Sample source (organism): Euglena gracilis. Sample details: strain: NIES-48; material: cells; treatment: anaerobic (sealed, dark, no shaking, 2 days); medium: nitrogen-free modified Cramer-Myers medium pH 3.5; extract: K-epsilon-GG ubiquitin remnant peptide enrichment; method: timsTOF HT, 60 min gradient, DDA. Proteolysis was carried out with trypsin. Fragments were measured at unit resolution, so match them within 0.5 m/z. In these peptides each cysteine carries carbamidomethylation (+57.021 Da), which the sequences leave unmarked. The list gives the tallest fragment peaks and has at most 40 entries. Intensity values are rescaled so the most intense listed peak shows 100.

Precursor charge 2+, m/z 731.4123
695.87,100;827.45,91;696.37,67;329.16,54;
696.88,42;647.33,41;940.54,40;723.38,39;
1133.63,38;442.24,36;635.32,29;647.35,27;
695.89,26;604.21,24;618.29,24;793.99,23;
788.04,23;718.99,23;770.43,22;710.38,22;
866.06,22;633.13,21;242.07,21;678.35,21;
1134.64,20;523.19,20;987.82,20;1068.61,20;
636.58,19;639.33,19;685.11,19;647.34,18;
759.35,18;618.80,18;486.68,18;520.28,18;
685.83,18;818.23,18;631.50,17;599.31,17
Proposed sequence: APPQQLGTQVLPGR
Assignment confidence: 0.99
Lower-ranked matches: none
Mods: none
Formula: C64H108N20O19
Theoretical neutral mass: 1460.8100 Da
Intensity explained: 49%
Bonds covered: 9 of 13
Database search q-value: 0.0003
Protein: Cytoskeletal protein (Q39720)
Measured neutral mass: 1460.810 Da
Fragment assignments:
695.87,100 y13^2+;827.45,91 y8;696.37,67 unassigned;329.16,54 y3;
696.88,42 unassigned;647.33,41 y12^2+;940.54,40 y9;723.38,39 p-NH3^2+;
1133.63,38 b11;442.24,36 y4;635.32,29 b6;647.35,27 unassigned;
695.89,26 unassigned;604.21,24 unassigned;618.29,24 b6-NH3;793.99,23 unassigned;
788.04,23 unassigned;718.99,23 unassigned;770.43,22 y7;710.38,22 unassigned;
866.06,22 unassigned;633.13,21 unassigned;242.07,21 unassigned;678.35,21 unassigned;
1134.64,20 b11 iso1;523.19,20 unassigned;987.82,20 unassigned;1068.61,20 y10;
636.58,19 unassigned;639.33,19 unassigned;685.11,19 unassigned;647.34,18 unassigned;
759.35,18 unassigned;618.80,18 unassigned;486.68,18 unassigned;520.28,18 unassigned;
685.83,18 unassigned;818.23,18 unassigned;631.50,17 unassigned;599.31,17 y11^2+